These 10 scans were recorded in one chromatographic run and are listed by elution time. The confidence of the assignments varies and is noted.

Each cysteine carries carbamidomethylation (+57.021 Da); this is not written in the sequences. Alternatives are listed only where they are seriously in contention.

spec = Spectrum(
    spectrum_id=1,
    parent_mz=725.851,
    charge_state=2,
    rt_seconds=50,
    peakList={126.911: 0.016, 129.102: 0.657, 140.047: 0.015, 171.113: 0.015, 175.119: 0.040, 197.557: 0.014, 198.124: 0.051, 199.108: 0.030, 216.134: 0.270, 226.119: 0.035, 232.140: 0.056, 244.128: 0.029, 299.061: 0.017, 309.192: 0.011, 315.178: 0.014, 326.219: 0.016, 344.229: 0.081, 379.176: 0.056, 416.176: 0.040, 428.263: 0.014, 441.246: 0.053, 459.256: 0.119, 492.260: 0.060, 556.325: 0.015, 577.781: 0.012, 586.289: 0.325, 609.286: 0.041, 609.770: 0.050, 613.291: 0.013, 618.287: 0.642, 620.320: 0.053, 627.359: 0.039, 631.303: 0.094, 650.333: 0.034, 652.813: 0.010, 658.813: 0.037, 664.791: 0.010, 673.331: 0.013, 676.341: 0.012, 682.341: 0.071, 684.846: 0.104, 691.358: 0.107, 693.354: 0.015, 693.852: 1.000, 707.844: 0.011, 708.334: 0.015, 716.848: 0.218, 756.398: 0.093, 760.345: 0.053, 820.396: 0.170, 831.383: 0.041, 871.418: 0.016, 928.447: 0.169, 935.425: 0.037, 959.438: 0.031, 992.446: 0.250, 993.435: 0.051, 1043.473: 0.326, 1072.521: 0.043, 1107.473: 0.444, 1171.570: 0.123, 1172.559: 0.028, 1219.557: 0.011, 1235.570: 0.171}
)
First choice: SKKDGDEAQLM(+15.99)GR - 99%
Chemical formula: C57H99N19O23S; Monoisotopic mass: 1449.6882 Da; Cleavages seen: 12 of 12
Identified fragments: 175.119 -> y1+; 198.124 -> b2-H2O+; 199.108 -> b2-NH3+; 216.134 -> b2+; 232.140 -> y2+; 244.128 -> internal-KD; 315.178 -> y3-CH4SO+; 326.219 -> b3-H2O+; 344.229 -> b3+; 379.176 -> y3+; 416.176 -> internal-KDGD; 428.263 -> y4-CH4SO+; 441.246 -> b4-H2O+; 459.256 -> b4+; 492.260 -> y4+; 586.289 -> y11-CH4SO++; 609.286 -> y11-H2O++; 609.770 -> y11-NH3++; 613.291 -> b6-H2O+; 618.287 -> y11++; 620.320 -> y5+; 627.359 -> y6-CH4SO+; 631.303 -> b6+; 650.333 -> y12-CH4SO++; 673.331 -> y12-H2O++; 682.341 -> y12++; 691.358 -> y6+; 693.852 -> precursor-CH4SO++; 716.848 -> precursor-H2O++; 756.398 -> y7-CH4SO+; 760.345 -> b7+; 820.396 -> y7+; 831.383 -> b8+; 928.447 -> y9-CH4SO+; 935.425 -> y8+; 959.438 -> b9+; 992.446 -> y9+; 1043.473 -> y10-CH4SO+; 1072.521 -> b10+; 1107.473 -> y10+; 1171.570 -> y11-CH4SO+; 1219.557 -> b11+; 1235.570 -> y11+

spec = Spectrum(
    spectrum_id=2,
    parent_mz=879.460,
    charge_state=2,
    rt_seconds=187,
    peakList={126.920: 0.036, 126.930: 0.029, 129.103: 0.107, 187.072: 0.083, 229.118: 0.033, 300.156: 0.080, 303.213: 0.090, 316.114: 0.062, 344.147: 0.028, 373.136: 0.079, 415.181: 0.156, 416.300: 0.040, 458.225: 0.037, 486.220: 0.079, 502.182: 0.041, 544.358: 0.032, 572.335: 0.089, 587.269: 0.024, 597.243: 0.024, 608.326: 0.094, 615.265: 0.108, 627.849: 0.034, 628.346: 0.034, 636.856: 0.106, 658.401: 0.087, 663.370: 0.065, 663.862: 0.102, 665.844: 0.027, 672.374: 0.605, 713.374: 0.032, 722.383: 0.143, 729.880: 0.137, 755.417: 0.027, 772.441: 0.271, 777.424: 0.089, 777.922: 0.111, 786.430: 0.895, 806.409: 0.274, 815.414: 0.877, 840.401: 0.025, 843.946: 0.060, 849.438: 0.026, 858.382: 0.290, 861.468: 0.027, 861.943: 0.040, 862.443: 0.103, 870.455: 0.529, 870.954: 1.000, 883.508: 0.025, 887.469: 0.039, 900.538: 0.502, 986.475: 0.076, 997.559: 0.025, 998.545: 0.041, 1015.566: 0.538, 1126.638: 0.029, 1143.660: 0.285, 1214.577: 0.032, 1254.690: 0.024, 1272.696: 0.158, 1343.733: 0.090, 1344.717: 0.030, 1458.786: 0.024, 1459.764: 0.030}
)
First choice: unassigned

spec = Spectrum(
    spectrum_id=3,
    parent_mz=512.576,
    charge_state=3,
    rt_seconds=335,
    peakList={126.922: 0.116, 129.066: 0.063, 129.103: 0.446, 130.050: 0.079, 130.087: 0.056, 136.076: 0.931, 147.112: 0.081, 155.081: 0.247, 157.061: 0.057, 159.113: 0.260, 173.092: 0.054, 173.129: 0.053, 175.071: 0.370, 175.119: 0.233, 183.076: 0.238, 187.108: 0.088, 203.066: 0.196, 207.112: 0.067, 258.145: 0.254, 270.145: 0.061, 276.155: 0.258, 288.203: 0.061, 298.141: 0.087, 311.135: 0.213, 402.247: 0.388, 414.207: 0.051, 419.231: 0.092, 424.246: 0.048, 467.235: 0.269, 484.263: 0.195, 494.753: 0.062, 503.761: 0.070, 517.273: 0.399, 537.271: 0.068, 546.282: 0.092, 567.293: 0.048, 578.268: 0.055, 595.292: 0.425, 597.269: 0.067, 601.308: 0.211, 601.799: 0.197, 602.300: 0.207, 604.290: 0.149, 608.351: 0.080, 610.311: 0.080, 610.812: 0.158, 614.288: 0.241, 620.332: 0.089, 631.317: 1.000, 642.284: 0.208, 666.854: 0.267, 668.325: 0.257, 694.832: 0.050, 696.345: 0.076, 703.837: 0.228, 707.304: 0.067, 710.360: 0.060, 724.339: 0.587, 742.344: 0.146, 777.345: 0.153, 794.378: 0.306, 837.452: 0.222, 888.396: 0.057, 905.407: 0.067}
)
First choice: EAQRQEYNDNLR - 99%
Chemical formula: C62H98N22O24; Monoisotopic mass: 1534.7124 Da; Cleavages seen: 9 of 11
Identified fragments: 136.076 -> Y immonium; 173.092 -> a2+; 175.119 -> y1+; 183.076 -> b2-H2O+; 288.203 -> y2+; 311.135 -> b3-H2O+; 402.247 -> y3+; 414.207 -> internal-RQE; 467.235 -> b4-H2O+; 484.263 -> internal-AQRQ; 517.273 -> y4+; 595.292 -> b5-H2O+; 604.290 -> y9++; 614.288 -> y5-NH3+; 631.317 -> y5+; 668.325 -> y10++; 694.832 -> y11-H2O++; 703.837 -> y11++; 724.339 -> b6-H2O+; 742.344 -> b6+; 777.345 -> y6-NH3+; 794.378 -> y6+; 888.396 -> b7-NH3+; 905.407 -> b7+

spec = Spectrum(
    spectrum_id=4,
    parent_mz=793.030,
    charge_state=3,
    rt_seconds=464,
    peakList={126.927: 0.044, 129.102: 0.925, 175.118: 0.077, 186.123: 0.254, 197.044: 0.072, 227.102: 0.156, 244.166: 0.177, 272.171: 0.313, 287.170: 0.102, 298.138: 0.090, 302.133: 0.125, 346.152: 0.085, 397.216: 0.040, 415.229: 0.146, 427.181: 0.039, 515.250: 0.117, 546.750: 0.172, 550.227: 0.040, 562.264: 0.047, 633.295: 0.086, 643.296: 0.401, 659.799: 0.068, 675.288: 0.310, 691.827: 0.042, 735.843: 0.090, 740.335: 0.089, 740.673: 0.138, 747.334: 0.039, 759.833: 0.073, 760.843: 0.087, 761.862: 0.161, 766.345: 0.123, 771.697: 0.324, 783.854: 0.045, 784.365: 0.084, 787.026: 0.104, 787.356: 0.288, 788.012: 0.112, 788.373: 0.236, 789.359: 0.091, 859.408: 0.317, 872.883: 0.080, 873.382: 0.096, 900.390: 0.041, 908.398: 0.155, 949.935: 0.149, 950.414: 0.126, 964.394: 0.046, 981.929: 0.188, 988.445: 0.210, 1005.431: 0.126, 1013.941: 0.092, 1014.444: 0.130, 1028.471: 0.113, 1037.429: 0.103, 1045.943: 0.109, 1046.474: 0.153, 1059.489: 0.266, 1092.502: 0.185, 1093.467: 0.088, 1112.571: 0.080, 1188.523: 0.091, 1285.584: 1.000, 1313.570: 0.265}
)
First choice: unidentified

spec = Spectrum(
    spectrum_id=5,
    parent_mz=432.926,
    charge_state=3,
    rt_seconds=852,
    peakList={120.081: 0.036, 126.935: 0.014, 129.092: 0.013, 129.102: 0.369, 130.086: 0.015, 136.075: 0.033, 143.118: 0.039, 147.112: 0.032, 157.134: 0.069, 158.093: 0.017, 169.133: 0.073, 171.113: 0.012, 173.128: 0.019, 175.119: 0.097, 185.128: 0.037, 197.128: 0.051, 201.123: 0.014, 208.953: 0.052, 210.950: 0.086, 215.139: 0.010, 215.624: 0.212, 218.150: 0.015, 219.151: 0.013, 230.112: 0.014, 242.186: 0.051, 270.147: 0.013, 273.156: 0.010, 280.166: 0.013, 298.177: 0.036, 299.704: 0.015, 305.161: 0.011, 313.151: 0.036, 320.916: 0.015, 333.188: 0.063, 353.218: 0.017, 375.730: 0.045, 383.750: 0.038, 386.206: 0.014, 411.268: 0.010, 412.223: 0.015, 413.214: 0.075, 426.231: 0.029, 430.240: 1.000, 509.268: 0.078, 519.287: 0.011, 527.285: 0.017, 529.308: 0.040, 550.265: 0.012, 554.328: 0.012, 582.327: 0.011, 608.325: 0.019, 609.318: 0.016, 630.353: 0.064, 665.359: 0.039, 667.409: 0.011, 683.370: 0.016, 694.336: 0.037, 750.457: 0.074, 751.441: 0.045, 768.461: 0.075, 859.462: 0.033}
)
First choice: IKPVTQTVPGTR - 99%
Chemical formula: C57H101N17O17; Monoisotopic mass: 1295.7561 Da; Cleavages seen: 7 of 11
Identified fragments: 158.093 -> y1-NH3+; 169.133 -> internal-PV-CO; 173.128 -> internal-VT-CO; 175.119 -> y1+; 197.128 -> internal-PV; 201.123 -> internal-VT; 215.624 -> y4++; 230.112 -> internal-TQ; 242.186 -> b2+; 280.166 -> internal-PVT-H2O; 298.177 -> internal-PVT; 333.188 -> y3+; 375.730 -> b7-H2O++; 413.214 -> y4-NH3+; 426.231 -> internal-PVTQ; 430.240 -> y4+; 519.287 -> y10-H2O++; 527.285 -> internal-PVTQT; 529.308 -> y5+; 630.353 -> y6+; 667.409 -> b6+; 750.457 -> b7-H2O+; 768.461 -> b7+; 859.462 -> y8+

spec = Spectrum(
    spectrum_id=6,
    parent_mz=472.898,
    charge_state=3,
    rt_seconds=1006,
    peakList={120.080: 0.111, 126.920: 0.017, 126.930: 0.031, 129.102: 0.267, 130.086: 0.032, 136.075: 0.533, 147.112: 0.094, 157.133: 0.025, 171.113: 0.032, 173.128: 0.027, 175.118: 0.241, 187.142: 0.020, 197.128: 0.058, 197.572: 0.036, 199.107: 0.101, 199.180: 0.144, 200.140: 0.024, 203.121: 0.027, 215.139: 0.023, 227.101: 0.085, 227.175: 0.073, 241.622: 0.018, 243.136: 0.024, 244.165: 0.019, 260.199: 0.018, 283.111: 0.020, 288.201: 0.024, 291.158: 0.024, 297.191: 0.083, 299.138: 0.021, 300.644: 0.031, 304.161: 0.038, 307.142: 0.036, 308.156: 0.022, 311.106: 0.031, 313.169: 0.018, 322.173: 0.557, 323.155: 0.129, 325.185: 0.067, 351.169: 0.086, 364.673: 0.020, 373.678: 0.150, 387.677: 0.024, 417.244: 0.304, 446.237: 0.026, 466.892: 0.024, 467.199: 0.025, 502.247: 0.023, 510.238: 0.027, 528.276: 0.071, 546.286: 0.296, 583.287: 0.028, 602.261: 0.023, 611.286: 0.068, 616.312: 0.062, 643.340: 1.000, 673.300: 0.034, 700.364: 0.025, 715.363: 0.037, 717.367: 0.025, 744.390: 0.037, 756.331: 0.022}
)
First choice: AKM(+15.99)YYTPEIER - 99%
Chemical formula: C63H97N15O20S; Monoisotopic mass: 1415.6755 Da; Cleavages seen: 8 of 10
Identified fragments: 136.075 -> Y immonium; 171.113 -> internal-TP-CO; 175.118 -> y1+; 199.107 -> internal-TP; 200.140 -> b2+; 215.139 -> internal-EI-CO; 227.101 -> internal-PE; 243.136 -> internal-EI; 283.111 -> internal-M(+15.99)Y-CO; 304.161 -> y2+; 311.106 -> internal-M(+15.99)Y; 313.169 -> y5-H2O++; 322.173 -> y5++; 387.677 -> b6++; 417.244 -> y3+; 446.237 -> b4-CH4SO+; 466.892 -> precursor-H2O+++; 510.238 -> b4+; 528.276 -> y4-H2O+; 546.286 -> y4+; 602.261 -> internal-KM(+15.99)YY; 643.340 -> y5+; 673.300 -> b5+; 744.390 -> y6+; 756.331 -> b6-H2O+

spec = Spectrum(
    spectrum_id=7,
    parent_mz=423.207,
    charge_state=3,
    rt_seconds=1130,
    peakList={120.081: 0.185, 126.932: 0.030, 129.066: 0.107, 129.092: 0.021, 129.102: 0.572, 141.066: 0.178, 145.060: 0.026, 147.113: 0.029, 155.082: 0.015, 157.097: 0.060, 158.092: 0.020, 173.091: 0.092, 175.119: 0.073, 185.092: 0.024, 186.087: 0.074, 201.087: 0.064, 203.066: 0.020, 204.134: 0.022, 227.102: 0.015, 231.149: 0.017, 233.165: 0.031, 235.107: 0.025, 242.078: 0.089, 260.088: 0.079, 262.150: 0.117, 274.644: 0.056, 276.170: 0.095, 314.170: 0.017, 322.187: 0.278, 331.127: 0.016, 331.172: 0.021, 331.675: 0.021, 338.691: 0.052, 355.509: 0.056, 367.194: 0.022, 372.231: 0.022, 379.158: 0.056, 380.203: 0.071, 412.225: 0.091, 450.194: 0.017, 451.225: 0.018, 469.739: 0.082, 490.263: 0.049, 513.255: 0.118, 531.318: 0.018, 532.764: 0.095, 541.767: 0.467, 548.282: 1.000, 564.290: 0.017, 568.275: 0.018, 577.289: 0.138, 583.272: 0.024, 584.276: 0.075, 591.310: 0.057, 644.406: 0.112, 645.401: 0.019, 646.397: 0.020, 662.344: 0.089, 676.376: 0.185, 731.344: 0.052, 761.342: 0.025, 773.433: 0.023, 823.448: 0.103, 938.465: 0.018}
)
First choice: GGAGSDFKPEFR - 99%
Chemical formula: C56H82N16O18; Monoisotopic mass: 1266.5993 Da; Cleavages seen: 10 of 11
Identified fragments: 120.081 -> F immonium; 129.066 -> internal-GA; 145.060 -> internal-GS; 158.092 -> a3+; 175.119 -> y1+; 186.087 -> b3+; 203.066 -> internal-SD; 227.102 -> internal-PE; 242.078 -> internal-GSD-H2O; 260.088 -> internal-GSD; 274.644 -> y4++; 276.170 -> internal-FK; 322.187 -> y2+; 338.691 -> y5++; 412.225 -> y6++; 451.225 -> y3+; 469.739 -> y7++; 513.255 -> y8++; 532.764 -> y9-H2O++; 541.767 -> y9++; 548.282 -> y4+; 568.275 -> y10-H2O++; 577.289 -> y10++; 676.376 -> y5+; 823.448 -> y6+; 938.465 -> y7+

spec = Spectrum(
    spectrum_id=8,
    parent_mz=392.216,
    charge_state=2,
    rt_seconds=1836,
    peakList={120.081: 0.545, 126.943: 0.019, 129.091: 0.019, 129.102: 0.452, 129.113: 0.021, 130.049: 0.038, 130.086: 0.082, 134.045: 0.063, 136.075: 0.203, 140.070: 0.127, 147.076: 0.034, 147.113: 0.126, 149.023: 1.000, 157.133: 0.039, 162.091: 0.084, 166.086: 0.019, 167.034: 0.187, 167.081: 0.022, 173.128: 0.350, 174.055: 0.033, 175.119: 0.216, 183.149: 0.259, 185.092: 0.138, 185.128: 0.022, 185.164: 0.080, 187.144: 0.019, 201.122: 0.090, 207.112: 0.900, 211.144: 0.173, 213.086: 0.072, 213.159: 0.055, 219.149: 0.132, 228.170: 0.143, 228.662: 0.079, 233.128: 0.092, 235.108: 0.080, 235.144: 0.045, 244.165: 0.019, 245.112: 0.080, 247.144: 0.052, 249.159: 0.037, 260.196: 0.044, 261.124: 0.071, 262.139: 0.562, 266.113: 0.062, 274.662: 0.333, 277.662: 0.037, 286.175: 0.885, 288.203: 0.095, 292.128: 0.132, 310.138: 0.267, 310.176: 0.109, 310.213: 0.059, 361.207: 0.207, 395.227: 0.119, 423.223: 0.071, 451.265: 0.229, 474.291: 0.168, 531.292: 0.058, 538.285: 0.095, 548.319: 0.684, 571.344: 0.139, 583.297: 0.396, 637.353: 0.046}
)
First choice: (-17.03)-QTPLVKD - 99%
Chemical formula: C35H58N8O12; Monoisotopic mass: 782.4174 Da; Cleavages seen: 5 of 6
Identified fragments: 134.045 -> y1+; 185.092 -> a2+; 213.086 -> b2+; 245.112 -> y2-NH3+; 262.139 -> y2+; 277.662 -> y5-NH3++; 286.175 -> y5++; 292.128 -> b3-H2O+; 310.138 -> b3+; 310.213 -> internal-PLV; 361.207 -> y3+; 395.227 -> a4+; 423.223 -> b4+; 474.291 -> y4+; 571.344 -> y5+

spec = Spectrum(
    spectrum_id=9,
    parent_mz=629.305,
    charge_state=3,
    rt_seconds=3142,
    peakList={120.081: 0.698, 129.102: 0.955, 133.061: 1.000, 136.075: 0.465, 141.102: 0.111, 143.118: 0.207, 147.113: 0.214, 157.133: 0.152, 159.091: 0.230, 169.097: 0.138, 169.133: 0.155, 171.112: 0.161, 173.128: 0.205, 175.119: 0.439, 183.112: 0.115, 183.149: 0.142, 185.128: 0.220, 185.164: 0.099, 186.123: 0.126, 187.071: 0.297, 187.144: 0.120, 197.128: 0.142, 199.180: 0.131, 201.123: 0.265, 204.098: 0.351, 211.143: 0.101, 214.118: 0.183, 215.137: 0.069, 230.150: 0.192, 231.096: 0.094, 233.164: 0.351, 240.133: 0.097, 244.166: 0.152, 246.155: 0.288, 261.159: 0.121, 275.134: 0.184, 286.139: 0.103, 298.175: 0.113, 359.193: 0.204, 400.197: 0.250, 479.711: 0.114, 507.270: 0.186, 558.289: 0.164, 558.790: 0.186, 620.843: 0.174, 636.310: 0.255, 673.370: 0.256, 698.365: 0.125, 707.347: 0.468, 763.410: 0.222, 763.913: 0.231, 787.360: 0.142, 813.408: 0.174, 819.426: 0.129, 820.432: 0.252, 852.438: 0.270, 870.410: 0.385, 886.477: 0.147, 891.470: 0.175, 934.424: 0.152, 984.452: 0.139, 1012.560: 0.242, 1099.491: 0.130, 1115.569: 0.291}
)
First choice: unidentified

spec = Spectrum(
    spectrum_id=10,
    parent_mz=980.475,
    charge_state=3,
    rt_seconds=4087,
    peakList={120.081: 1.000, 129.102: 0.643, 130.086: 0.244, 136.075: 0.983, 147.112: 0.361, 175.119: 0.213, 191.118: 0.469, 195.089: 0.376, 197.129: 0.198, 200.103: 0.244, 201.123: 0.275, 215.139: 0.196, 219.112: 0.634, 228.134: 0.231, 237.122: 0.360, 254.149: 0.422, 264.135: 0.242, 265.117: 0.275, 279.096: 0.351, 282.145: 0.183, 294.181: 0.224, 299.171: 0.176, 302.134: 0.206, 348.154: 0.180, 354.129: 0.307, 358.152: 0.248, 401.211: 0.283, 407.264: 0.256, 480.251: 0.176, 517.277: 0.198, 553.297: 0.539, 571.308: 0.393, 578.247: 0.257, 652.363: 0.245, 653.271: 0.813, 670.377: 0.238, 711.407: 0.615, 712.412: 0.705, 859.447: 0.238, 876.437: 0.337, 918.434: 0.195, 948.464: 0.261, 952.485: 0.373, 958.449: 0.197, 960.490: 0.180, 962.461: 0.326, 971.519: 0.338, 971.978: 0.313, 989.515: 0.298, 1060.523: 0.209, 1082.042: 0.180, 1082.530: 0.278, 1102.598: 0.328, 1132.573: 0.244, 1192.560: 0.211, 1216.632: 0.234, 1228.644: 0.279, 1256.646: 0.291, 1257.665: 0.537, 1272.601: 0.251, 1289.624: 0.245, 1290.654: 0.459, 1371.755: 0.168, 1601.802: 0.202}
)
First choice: no reliable match

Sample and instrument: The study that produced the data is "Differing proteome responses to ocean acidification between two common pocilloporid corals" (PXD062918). Sample source (organism): Stylophora pistillata. Recorded for this sample: material: whole body tissue; treatment: seawater pCO2 ~940 ppm; time: 62 days; medium: seawater at 28 C; method: Q Exactive HF, label-free. The digestion used trypsin. Fragmentation by HCD.